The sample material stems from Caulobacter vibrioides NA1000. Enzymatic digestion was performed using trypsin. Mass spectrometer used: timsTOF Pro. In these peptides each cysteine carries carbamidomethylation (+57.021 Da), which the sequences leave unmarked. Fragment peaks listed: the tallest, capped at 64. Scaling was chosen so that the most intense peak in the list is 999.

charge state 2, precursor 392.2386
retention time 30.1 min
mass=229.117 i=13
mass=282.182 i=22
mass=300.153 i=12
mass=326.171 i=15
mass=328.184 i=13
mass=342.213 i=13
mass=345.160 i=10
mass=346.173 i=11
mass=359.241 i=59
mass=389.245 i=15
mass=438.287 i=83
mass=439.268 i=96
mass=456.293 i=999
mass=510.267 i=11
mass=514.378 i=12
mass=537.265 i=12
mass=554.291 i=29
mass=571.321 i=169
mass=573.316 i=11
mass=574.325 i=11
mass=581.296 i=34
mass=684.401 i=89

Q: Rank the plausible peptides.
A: VLDPLAR (prob. 99%)

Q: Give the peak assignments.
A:
* 229.117 = LD internal
* 282.182 = PLA internal
* 326.171 = LDP internal
* 328.184 = b3
* 342.213 = y3-NH3
* 359.241 = y3
* 439.268 = y4-NH3
* 456.293 = y4
* 554.291 = y5-NH3
* 571.321 = y5
* 684.401 = y6

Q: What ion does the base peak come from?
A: m/z 456.293 is y4: the last 4 residues (PLAR), charge 1+.

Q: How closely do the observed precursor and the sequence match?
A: Referenced to the computed m/z of 392.2398, the error is -3.0 ppm.

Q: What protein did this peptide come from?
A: 3-phosphoshikimate 1-carboxyvinyltransferase (aroA, B8H6A8), residues 128 to 134.